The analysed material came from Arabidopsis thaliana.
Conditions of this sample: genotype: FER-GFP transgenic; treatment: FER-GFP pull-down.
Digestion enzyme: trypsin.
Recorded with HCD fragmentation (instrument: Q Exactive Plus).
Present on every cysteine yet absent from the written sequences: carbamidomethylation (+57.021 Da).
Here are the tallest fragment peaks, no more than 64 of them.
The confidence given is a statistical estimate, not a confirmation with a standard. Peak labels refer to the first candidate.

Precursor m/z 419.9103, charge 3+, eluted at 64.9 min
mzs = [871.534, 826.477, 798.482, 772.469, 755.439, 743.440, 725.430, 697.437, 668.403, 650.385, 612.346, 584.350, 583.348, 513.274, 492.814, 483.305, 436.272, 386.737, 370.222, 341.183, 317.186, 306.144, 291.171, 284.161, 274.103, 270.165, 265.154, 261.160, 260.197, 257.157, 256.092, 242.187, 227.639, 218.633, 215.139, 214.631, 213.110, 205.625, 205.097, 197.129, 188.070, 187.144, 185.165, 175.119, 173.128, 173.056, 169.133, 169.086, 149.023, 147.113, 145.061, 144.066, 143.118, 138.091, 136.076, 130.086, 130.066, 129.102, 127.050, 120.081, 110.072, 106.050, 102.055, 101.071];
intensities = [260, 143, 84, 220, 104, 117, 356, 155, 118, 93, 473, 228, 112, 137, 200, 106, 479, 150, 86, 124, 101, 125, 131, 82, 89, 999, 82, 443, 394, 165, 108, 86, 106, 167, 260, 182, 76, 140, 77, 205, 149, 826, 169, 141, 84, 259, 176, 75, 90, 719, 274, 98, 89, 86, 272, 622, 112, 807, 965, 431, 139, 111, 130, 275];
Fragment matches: 147.113: y1; 260.197: y2; 772.469: y6; 386.737: y6++; 871.534: y7; 436.272: y7++; 492.814: y8++; 173.056: b2; 274.103: b3; 129.102: y1-H2O; 130.086: y1-NH3; 242.187: y2-H2O; 755.439: y6-NH3; 256.092: b3-H2O; 145.061: a2; 370.222: int(VNR); 483.305: int(LVNR); 513.274: int(NRIE); 102.055: imm(E)
ID: GDTLVNRIELK [secure, 99%]
Formula: C54H96N16O18 | Calculated monoisotopic mass: 1256.7089 Da | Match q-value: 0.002 | From protein: Green fluorescent protein (GFP, P42212) | Organism: Aequorea victoria | Stretches of unproven order: G1-D2, N6-E9